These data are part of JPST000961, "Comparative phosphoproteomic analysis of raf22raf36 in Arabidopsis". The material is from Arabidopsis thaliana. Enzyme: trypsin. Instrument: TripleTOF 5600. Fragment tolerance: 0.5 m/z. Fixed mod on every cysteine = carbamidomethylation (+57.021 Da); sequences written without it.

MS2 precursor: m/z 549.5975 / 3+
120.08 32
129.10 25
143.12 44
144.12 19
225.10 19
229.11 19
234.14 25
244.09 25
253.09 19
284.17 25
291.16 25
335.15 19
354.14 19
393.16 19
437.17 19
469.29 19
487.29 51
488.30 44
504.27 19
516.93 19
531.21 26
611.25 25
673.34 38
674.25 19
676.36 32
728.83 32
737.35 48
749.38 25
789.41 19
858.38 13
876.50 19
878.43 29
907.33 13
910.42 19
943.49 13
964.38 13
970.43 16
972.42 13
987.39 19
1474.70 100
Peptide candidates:
  NEEDVSPSLEGLTEK (0.99)
Modifications: none; Molecular formula: C68H111N17O30; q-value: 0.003; Protein: Probable steroid-binding protein 3 (MP3, Q9SK39); Location: 62-76; Protein's organism: Arabidopsis thaliana; Neutral mass: 1645.771 Da; Order not fixed by the main ion series: N1-E2, E3-V5, E10-K15
Explained peaks: 129.10 (y1-H2O+), 244.09 (b2+), 487.29 (y9++), 531.21 (y10++), 676.36 (y6+), 789.41 (y7+), 858.38 (b8+), 876.50 (y8+), 943.49 (a9+)